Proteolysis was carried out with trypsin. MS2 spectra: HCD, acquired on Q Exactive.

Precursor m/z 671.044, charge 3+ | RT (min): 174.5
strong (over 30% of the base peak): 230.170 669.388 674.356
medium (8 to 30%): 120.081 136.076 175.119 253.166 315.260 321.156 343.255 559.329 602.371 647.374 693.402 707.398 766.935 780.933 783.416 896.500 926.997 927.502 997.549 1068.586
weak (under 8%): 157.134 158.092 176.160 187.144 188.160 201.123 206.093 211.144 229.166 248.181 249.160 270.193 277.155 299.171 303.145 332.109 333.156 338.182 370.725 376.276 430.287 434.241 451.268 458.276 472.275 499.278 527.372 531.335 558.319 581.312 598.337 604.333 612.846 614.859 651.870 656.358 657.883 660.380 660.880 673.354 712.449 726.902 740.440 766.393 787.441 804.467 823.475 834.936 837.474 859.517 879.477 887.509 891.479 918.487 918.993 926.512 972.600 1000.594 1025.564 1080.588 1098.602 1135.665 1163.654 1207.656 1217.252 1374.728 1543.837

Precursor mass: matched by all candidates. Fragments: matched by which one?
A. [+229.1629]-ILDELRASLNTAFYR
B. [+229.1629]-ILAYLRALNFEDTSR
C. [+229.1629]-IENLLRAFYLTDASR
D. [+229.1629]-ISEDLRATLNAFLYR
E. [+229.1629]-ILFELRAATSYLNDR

D - [+229.1629]-ISEDLRATLNAFLYR. Matched b and y ion counts: 7 for A, 5 for B, 4 for C, 24 for D and 5 for E.

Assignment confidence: high
Peak identities:
y1	175.12
y2	338.18
y3	451.27
y4	598.34
y6	783.42
y7	896.50
y8	997.55
y8^2+	499.28
y9	1068.59
y10^2+	612.85
y11^2+	669.39
y12^2+	726.90
y14^2+	834.94
b1	343.26
b2	430.29
b3	559.33
b4	674.36
b5	787.44
b6^2+	472.28
b8^2+	558.32
b9^2+	614.86
b11^2+	707.40
b12^2+	780.93
b13^2+	837.47
y1-NH3	158.09
y2-NH3	321.16
y3-NH3	434.24
y4-NH3	581.31
y6-NH3	766.39
y7-NH3	879.48
y10-NH3	1207.66
y10-NH3^2+	604.33
y11-H2O^2+	660.38
y11-NH3^2+	660.88
b6-NH3	926.51
b8-NH3	1098.60
b12-NH3	1543.84
a1	315.26
a3	531.34
int. LY-CO	249.16
int. LR	270.19
int. LY	277.16
int. LNA	299.17
int. SED	332.11
int. NAF	333.16
F immonium	120.08
Y immonium	136.08
tag ion	230.17